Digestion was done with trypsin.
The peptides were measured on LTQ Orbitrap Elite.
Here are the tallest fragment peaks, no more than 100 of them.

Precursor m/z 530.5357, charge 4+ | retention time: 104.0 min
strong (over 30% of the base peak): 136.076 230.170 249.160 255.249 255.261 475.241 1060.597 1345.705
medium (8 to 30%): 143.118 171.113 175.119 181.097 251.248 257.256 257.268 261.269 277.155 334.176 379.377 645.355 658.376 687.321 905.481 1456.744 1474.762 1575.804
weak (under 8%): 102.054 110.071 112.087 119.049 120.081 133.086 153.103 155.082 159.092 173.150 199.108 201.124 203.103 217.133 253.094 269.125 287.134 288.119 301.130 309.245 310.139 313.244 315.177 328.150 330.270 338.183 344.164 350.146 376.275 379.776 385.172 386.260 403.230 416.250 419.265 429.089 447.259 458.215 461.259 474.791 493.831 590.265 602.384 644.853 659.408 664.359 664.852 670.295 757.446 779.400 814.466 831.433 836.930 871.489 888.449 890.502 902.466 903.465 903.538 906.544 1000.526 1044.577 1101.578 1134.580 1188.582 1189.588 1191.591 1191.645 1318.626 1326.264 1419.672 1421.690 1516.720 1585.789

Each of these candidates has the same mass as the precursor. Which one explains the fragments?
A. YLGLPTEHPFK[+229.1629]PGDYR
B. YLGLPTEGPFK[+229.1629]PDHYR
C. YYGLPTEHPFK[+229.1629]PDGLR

B = YLGLPTEGPFK[+229.1629]PDHYR.

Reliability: near certain
Annotated peaks: 102.054 = imm E, 110.071 = imm H, 112.087 = imm R-NH3, 120.081 = imm F, 136.076 = imm Y, 143.118 = int LG-CO, 155.082 = int GP, 171.113 = int LG, 175.119 = y1, 181.097 = int PT-H2O, 199.108 = int PT, 230.170 = whole tag, 249.160 = a2, 253.094 = int DH, 277.155 = b2, 288.119 = int TEG, 301.130 = int HY, 310.139 = int PTE-H2O, 328.150 = int PTE, 334.176 = b3, 338.183 = y2, 344.164 = y5++, 350.146 = int PDH, 385.172 = int PTEG, 419.265 = a4, 447.259 = b4, 458.215 = y3-NH3, 475.241 = y3, 590.265 = y4, 602.384 = int PFK[+229.1629], 644.853 = y8++, 645.355 = b6, 659.408 = int GPFK[+229.1629], 664.359 = y9-H2O++, 664.852 = y9-NH3++, 670.295 = y5-NH3, 687.321 = y5, 779.400 = y11-H2O++, 814.466 = int PFK[+229.1629]PD, 831.433 = b8, 836.930 = y12++, 1044.577 = y6, 1191.645 = y7, 1345.705 = y9, 1456.744 = y10-H2O, 1474.762 = y10, 1575.804 = y11